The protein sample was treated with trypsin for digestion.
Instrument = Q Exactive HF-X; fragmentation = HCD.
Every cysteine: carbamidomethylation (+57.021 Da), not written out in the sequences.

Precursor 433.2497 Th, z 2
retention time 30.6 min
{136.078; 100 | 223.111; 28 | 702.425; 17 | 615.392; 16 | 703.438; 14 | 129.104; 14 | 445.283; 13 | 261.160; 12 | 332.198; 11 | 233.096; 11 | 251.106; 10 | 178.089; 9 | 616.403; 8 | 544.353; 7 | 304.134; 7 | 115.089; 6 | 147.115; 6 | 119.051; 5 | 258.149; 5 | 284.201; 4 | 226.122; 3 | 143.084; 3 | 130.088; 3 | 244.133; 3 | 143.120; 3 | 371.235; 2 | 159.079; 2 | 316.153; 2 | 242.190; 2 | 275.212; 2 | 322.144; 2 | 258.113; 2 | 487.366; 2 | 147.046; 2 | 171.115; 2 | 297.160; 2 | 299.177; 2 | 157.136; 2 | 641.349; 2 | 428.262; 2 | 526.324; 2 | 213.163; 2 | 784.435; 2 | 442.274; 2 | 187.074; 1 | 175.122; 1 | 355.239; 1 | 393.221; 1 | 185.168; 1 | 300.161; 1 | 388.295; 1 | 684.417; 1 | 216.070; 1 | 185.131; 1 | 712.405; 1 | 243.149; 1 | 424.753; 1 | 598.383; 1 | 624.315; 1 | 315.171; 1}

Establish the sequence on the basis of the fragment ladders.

The precursor is at m/z 433.2497, its charge is 2+, and its neutral mass is 864.485 Da.

y ladder as read from the C-terminus, with water plus a proton (19.018) as the base:
y1 147.115: +128.097 = K
y2 261.160: +114.045 = N
y3 332.198: +71.038 = A
y4 445.283: +113.085 = L/I
y5 544.353: +99.070 = V
y6 615.392: +71.039 = A
y7 702.425: +87.033 = S
From the last y ion up to MH+: 163.07 = Y

b series from the N-terminal end, starting value H+ (1.007):
b2 251.106: +250.099 = a gap consistent with S + Y
b3 322.144: +71.038 = A

The peptide comes out as YSAVLANK, calculated mass 864.471 Da. Telling L from I takes more than these masses.

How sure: 99%
Labelled peaks: 147.12 y1; 261.16 y2; 332.20 y3; 445.28 y4; 544.35 y5; 615.39 y6; 702.43 y7; 251.11 b2; 322.14 b3; 129.10 y1-H2O; 130.09 y1-NH3; 243.15 y2-H2O; 244.13 y2-NH3; 315.17 y3-NH3; 684.42 y7-H2O; 233.10 b2-H2O; 304.13 b3-H2O; 223.11 a2; 143.12 int. AV-CO; 157.14 int. LA-CO; 159.08 int. SA; 171.12 int. AV; 185.13 int. LA; 185.17 int. VL-CO; 213.16 int. VL; 258.15 int. SAV; 284.20 int. AVL; 299.18 int. LAN; 355.24 int. AVLA; 371.24 int. SAVL; 136.08 immonium Y